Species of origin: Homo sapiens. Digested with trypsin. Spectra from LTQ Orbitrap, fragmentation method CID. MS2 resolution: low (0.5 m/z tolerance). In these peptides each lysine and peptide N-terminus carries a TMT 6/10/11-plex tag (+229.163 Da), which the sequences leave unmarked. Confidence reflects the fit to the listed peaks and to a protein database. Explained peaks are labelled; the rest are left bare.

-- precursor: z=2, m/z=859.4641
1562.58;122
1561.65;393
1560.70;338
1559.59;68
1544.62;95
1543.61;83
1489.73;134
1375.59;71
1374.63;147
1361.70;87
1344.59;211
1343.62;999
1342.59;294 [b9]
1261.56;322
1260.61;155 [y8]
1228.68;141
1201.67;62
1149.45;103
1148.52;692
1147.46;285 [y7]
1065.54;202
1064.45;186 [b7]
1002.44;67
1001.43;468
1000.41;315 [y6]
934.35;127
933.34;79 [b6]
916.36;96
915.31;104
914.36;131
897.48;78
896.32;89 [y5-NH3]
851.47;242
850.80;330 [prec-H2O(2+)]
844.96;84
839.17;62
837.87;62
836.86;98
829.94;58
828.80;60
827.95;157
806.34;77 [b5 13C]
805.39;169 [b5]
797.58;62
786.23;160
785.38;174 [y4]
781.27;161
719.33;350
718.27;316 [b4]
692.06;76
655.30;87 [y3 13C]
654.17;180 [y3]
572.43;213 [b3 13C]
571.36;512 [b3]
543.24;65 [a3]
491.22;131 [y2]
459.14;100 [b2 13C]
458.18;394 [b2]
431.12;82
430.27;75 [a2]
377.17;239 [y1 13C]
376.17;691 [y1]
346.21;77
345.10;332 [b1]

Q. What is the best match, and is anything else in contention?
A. DLLFSQMYDK
Certainty: secure, 99%
Also possible: none

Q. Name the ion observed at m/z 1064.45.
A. m/z 1064.45 is assigned as b7, that is, the first 7 residues (DLLFSQM), charge 1+.

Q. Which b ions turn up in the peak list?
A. b1, b2, b3, b4, b5, b6, b7 and b9.

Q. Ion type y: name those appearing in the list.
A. y1, y2, y3, y4, y6, y7 and y8.

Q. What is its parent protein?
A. Vacuolar protein sorting-associated protein 8 homolog (VPS8, Q8N3P4), residues 595 to 604.